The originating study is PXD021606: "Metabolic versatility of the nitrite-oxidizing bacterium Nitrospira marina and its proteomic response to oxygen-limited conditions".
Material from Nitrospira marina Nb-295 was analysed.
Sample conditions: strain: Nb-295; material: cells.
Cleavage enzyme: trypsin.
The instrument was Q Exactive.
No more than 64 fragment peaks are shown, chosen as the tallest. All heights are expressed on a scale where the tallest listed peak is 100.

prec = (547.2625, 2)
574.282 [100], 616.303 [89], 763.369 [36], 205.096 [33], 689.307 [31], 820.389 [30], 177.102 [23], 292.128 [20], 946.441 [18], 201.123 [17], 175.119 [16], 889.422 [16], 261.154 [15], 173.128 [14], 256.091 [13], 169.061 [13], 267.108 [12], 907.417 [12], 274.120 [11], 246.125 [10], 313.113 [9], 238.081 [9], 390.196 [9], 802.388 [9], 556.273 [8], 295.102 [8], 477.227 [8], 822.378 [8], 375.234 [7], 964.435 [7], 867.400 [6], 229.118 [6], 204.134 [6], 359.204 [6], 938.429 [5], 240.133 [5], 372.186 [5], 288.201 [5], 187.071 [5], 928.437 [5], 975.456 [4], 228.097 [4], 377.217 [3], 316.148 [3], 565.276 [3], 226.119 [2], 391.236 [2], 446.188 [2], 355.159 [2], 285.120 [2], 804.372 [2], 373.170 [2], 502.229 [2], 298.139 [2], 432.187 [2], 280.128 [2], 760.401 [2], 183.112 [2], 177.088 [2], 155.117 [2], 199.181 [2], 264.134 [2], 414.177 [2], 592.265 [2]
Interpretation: FGSIDPSEGGK (0.99)
Modified residues: none; Chemical formula: C47H72N12O18; Error: +1.5 ppm; Matched intensity: 53%; Cleavages seen: 9 of 10; Protein match: Plug domain-containing protein (NSPZN2_10631, A0ABM8QIS2); Protein positions: 265-275; Stretches of unproven order: G10-K11
Marked peaks: [(169.061, "internal EG-H2O"), (173.128, "internal SI-CO"), (177.102, "a2"), (183.112, "internal SI-H2O"), (187.071, "internal EG"), (201.123, "internal SI"), (204.134, "y2"), (205.096, "b2"), (229.118, "internal ID"), (261.154, "y3"), (264.134, "a3"), (274.120, "b3-H2O"), (292.128, "b3"), (298.139, "internal SID-H2O"), (316.148, "internal SID"), (372.186, "y4-H2O"), (373.170, "y4-NH3"), (390.196, "y4"), (477.227, "y5"), (502.229, "b5-H2O"), (556.273, "y6-H2O"), (574.282, "y6"), (689.307, "y7"), (802.388, "y8"), (889.422, "y9"), (928.437, "y10-H2O"), (946.441, "y10")]